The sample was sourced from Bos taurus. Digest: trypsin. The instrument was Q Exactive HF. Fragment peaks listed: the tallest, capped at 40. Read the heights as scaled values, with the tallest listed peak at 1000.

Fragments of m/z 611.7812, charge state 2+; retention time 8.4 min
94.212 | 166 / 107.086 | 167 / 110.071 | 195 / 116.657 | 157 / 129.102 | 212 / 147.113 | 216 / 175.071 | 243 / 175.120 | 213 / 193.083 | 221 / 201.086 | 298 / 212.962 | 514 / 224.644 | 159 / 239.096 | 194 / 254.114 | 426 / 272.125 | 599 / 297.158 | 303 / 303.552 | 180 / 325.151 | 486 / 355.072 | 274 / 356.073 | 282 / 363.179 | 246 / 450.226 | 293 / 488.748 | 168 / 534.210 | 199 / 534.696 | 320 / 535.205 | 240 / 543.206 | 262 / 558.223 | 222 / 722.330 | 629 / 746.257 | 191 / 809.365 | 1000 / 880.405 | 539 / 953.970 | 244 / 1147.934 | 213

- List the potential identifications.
  EAAAASGGSASSEK
Confidence in the match: firm

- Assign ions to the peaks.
  * 129.102 = y1-H2O+
* 147.113 = y1+
* 175.071 = internal SS
* 201.086 = b2+
* 254.114 = b3-H2O+
* 272.125 = b3+
* 325.151 = b4-H2O+
* 450.226 = y4+
* 722.330 = y8+
* 809.365 = y9+
* 880.405 = y10+

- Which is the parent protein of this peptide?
  Electron transfer flavoprotein subunit alpha, mitochondrial (ETFA, Q2KJE4), residues 174 to 187.

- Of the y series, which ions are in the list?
  y1, y4, y8, y9 and y10.

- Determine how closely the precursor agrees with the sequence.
  Taking 611.7809 as the calculated m/z, the error equals +0.4 ppm.